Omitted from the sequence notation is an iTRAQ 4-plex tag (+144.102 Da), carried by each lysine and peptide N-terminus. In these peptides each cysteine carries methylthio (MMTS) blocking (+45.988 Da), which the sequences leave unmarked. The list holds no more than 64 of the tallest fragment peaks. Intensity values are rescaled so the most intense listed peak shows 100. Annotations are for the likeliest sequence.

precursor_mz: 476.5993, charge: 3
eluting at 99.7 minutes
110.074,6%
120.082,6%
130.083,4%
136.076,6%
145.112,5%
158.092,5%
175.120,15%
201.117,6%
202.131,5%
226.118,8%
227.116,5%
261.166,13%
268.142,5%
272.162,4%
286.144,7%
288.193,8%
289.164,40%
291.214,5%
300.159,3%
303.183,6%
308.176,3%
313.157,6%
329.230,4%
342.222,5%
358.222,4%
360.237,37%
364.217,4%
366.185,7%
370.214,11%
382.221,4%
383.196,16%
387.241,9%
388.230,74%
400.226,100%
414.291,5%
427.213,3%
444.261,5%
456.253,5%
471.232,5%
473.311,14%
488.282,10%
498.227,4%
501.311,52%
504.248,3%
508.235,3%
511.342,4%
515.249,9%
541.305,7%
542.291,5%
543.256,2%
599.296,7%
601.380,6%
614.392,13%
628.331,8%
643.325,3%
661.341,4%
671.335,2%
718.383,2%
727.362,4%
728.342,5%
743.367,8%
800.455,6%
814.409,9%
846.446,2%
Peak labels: 175.120 [y1 +R] | 303.183 [y2 +Q] | 400.226 [y3 +P] | 515.249 [y4 +D] | 628.331 [y5 +L] | 743.367 [y6 +D] | 814.409 [y7 +A] | 202.131 [b1 +G] | 289.164 [b2 +S] | 388.230 [b3 +V] | 501.311 [b4 +L] | 614.392 [b5 +L] | 800.455 [b7 +AD] | 158.092 [y1-NH3] | 382.221 [y3-H2O] | 383.196 [y3-NH3] | 498.227 [y4-NH3] | 370.214 [b3-H2O] | 261.166 [a2] | 360.237 [a3] | 226.118 [internal-PQ]
Possible sequences:
1) GSVLLADLDPQR 0.99
PTMs: only the fixed ones; Chemical formula: C59[13C]3H106N17[15N]O20; Error: -9.9 ppm; Explained intensity: 67%

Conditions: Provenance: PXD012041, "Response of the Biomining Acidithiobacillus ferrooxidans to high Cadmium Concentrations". Sample from Acidithiobacillus ferrooxidans ATCC 53993. Protein cleavage by trypsin. The instrument was TripleTOF 5600.